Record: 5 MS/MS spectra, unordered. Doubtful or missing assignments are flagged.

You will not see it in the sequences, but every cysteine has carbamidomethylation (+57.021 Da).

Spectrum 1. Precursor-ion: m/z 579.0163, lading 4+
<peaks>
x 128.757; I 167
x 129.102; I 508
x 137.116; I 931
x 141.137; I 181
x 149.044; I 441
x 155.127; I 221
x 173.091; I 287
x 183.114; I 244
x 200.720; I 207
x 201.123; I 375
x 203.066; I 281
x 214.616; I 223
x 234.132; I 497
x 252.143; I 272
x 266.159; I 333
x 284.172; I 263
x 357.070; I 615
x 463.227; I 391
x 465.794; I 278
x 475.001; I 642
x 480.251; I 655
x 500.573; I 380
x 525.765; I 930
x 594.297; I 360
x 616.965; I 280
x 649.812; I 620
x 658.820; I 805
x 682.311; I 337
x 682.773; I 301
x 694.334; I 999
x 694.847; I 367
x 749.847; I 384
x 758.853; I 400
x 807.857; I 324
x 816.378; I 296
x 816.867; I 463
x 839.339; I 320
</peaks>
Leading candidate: DK(+8.01)EVSDDEAEEK(+8.01)EDK(+8.01)EEEK(+8.01), 99%
Calculated monoisotopic mass: 2312.0333 Da
Mass error: +1.2 ppm
Share of listed intensity explained: 59%
Source protein: Heat shock protein HSP 90-alpha (HSP90AA1, P07900)
Organism: Homo sapiens
Fragment ions: 137.116 y1-H2O; 155.127 y1; 203.066 int(SD); 234.132 b2-H2O; 252.143 b2; 266.159 y2-H2O; 284.172 y2; 463.227 y11+++; 480.251 b4; 594.297 y9++; 649.812 y10-H2O++; 658.820 y10++; 682.311 b6; 694.334 y11++; 694.847 y11++ isotope; 749.847 y12-H2O++; 758.853 y12++; 807.857 y13-NH3++; 816.378 y13++; 816.867 y13++ isotope

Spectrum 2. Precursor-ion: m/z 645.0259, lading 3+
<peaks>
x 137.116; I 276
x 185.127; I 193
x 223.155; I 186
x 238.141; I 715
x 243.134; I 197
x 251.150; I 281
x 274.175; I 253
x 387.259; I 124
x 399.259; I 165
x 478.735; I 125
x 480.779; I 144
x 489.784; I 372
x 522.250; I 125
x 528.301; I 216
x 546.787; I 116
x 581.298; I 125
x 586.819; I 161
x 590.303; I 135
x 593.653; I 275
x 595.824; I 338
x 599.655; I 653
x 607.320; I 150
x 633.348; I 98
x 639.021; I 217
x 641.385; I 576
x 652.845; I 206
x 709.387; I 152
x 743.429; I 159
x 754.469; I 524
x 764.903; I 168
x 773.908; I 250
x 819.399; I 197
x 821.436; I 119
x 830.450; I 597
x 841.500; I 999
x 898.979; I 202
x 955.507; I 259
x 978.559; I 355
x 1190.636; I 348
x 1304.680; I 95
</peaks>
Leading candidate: K(+8.01)HLEINPDHSIIETLR(+10.01), 99%
Calculated monoisotopic mass: 1932.0548 Da
Mass error: +0.6 ppm
Share of listed intensity explained: 81%
Source protein: Heat shock protein HSP 90-alpha (HSP90AA1, P07900)
Organism: Homo sapiens
Fragment ions: 185.127 y1; 223.155 int(HL-CO); 243.134 int(LE); 251.150 int(HL); 274.175 b2; 387.259 b3; 399.259 y3; 480.779 y8-H2O++; 489.784 y8++; 528.301 y4; 546.787 b9++; 581.298 b10-H2O++; 586.819 y10-H2O++; 590.303 b10++; 595.824 y10++; 599.655 y15+++; 639.021 prec-H2O+++; 641.385 y5; 652.845 y11++; 709.387 y12++; 743.429 b6; 754.469 y6; 764.903 y13-H2O++; 773.908 y13++; 830.450 y14++; 841.500 y7; 898.979 y15++; 955.507 b8; 978.559 y8; 1190.636 y10; 1304.680 y11

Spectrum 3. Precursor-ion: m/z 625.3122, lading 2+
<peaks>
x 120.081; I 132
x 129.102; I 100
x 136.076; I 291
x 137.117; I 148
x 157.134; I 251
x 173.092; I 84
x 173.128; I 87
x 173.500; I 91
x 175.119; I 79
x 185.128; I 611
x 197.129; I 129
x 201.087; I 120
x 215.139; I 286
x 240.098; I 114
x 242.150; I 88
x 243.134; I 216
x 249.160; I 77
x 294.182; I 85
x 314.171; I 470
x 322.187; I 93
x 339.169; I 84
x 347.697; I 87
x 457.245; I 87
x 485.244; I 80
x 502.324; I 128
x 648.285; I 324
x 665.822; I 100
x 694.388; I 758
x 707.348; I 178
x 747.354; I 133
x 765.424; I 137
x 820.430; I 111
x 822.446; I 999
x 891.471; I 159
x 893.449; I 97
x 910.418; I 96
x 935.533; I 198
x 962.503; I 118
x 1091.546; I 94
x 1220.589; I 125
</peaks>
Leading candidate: no confident match

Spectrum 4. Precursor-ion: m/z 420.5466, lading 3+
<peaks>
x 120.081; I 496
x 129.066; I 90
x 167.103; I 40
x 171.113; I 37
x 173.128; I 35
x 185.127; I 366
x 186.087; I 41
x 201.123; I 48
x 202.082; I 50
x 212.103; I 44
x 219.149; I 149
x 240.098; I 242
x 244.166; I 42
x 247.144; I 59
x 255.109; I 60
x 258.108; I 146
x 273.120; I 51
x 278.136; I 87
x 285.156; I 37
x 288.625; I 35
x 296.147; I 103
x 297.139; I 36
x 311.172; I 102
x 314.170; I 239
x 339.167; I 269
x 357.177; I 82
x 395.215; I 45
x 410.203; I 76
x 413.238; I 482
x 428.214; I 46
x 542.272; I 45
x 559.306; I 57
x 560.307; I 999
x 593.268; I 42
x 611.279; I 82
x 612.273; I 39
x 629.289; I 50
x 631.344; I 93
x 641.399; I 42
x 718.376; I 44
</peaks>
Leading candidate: EQVANSAFVER(+10.01), 99%
Calculated monoisotopic mass: 1258.6181 Da
Mass error: -0.1 ppm
Share of listed intensity explained: 83%
Fragment ions: 120.081 imm. F; 171.113 int(VA); 185.127 y1; 186.087 int(AN); 202.082 int(NS); 219.149 int(FV-CO); 240.098 b2-H2O; 247.144 int(FV); 255.109 int(ANS-H2O); 258.108 b2; 273.120 int(ANS); 285.156 int(VAN); 314.170 y2; 339.167 b3-H2O; 357.177 b3; 410.203 b4-H2O; 413.238 y3; 428.214 b4; 560.307 y4; 611.279 b6-H2O; 612.273 b6-H2O isotope; 629.289 b6; 631.344 y5; 718.376 y6

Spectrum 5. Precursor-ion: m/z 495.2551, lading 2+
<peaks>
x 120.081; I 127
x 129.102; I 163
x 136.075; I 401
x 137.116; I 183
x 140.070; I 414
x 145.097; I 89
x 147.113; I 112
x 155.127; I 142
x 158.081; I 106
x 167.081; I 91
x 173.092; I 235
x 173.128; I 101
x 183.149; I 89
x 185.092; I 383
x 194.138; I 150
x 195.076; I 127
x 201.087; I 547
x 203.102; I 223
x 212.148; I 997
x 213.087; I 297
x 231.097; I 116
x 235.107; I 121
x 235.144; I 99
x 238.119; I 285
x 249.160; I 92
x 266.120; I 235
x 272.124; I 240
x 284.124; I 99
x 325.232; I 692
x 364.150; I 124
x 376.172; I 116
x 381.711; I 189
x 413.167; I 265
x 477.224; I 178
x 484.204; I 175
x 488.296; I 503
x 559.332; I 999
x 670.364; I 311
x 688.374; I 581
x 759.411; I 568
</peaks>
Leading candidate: ETAEAYLGK(+8.01), 99%
Calculated monoisotopic mass: 988.4957 Da
Mass error: -0.0 ppm
Share of listed intensity explained: 73%
Source protein: Endoplasmic reticulum chaperone BiP (HSPA5, P11021)
Organism: Homo sapiens
Fragment ions: 136.075 imm. Y; 137.116 y1-H2O; 145.097 int(TA-CO); 155.127 y1; 173.092 int(TA); 194.138 y2-H2O; 201.087 int(AE); 203.102 a2; 212.148 y2; 213.087 b2-H2O; 231.097 b2; 235.107 int(AY); 272.124 int(AEA); 284.124 b3-H2O; 325.232 y3; 364.150 int(EAY); 413.167 b4-H2O; 484.204 b5-H2O; 488.296 y4; 559.332 y5; 670.364 y6-H2O; 688.374 y6; 759.411 y7

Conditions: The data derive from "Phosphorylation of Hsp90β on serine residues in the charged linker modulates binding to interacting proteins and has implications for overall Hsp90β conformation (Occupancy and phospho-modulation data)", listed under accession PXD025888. Sample from Homo sapiens. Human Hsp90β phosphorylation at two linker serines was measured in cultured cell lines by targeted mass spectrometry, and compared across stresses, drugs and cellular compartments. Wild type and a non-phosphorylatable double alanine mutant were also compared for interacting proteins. Run on Orbitrap Fusion.